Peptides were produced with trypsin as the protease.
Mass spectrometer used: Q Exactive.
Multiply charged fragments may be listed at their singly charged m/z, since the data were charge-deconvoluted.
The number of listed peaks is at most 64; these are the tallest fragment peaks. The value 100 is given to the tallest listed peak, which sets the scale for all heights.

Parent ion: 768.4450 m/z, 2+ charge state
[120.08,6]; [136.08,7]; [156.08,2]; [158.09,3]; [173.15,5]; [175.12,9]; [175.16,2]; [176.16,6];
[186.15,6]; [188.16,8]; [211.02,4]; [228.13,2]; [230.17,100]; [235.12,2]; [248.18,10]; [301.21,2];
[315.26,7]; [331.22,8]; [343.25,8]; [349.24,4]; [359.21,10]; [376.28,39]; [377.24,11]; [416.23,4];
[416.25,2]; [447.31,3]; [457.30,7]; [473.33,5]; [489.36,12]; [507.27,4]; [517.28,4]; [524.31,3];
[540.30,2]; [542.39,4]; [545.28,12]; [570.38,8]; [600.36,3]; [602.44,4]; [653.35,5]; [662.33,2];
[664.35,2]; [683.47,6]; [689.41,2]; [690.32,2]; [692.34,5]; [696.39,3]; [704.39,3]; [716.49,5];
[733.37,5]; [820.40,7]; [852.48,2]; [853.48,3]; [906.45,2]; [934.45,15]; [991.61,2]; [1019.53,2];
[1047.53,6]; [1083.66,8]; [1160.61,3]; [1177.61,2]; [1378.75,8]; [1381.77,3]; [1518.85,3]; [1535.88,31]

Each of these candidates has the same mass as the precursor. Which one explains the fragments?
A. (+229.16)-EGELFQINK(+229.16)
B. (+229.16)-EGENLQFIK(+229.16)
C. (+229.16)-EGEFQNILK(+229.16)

C fits best. Matches among the b and y ions: 6 for A, 8 for B and 13 for C.

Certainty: 99%
Explained peaks:
ion	m/z
imm. F	120.08
cleaved tag	230.17
a(1)	331.22
b(1)	359.21
y(1)	376.28
b(2)	416.23
y(2)	489.36
a(3)	517.28
b(3)	545.28
y(3)	602.44
a(4)	664.35
b(4)	692.34
y(4)	716.49
b(5)	820.40
a(6)	906.45
b(6)	934.45
y(6)	991.61
a(7)	1019.53
b(7)	1047.53
b(8)	1160.61
parent	1535.88